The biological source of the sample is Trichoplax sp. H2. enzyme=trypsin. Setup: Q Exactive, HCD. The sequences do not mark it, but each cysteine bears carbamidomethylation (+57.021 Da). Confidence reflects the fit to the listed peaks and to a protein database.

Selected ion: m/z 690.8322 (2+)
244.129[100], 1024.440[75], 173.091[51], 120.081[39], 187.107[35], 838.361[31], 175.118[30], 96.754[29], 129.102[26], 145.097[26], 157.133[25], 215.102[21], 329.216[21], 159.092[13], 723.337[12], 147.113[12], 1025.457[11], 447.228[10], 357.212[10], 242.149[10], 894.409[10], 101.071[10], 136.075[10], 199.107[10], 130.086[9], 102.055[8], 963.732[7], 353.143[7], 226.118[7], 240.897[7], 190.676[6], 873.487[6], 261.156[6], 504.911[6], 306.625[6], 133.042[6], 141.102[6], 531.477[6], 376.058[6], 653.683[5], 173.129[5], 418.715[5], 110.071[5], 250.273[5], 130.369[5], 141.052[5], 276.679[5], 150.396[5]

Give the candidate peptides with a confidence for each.
TAAIWDFESGQR (almost certain)

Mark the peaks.
y(1): 175.118
y(4): 447.228
y(6): 723.337
y(7): 838.361
y(8): 1024.440
b(2): 173.091
b(3): 244.129
b(4): 357.212
b(3)-H2O: 226.118
a(2): 145.097
a(4): 329.216
imm(Q): 101.071
imm(E): 102.055
imm(F): 120.081
imm(W): 159.092